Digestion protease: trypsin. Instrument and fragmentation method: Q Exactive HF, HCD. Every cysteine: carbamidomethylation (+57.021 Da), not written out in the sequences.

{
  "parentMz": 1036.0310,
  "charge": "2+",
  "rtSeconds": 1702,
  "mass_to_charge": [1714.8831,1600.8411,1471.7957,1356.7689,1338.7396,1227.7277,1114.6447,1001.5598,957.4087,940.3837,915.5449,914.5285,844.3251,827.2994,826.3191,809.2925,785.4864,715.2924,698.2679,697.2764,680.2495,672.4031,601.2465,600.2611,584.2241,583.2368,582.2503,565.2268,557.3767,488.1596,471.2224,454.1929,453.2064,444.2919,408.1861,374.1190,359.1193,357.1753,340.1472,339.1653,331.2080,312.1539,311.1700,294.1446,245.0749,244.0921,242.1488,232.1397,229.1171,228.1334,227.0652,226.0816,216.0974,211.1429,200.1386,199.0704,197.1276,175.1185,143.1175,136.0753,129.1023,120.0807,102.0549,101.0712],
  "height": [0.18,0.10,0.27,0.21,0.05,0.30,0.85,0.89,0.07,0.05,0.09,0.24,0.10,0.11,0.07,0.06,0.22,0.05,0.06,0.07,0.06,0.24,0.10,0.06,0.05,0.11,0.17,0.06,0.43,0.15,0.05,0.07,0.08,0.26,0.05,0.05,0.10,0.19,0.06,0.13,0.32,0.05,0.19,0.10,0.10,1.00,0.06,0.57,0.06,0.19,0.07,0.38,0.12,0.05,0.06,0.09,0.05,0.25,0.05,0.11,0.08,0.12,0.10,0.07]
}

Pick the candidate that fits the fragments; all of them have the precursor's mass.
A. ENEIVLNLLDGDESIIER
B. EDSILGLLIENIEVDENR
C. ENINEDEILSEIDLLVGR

Answer: C

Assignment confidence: near certain
Explained peaks:
a1	102.0549
y1	175.1185
int(NI-CO)	200.1386
a2	216.0974
b2-H2O	226.0816
b2-NH3	227.0652
int(NI)	228.1334
int(ID)	229.1171
y2	232.1397
b2	244.0921
int(ED)	245.0749
y3	331.2080
b3-H2O	339.1653
b3-NH3	340.1472
b3	357.1753
int(NED)	359.1193
int(EDE)	374.1190
y4	444.2919
b4-H2O	453.2064
b4-NH3	454.1929
b4	471.2224
int(NEDE)	488.1596
y5	557.3767
b5-H2O	582.2503
b5-NH3	583.2368
b5	600.2611
y6	672.4031
b6-H2O	697.2764
b6-NH3	698.2679
b6	715.2924
y7	785.4864
b7-H2O	826.3191
b7-NH3	827.2994
b7	844.3251
y8	914.5285
b8-NH3	940.3837
b8	957.4087
y9	1001.5598
y10	1114.6447
y11	1227.7277
y12	1356.7689
y13	1471.7957
y14	1600.8411
y15	1714.8831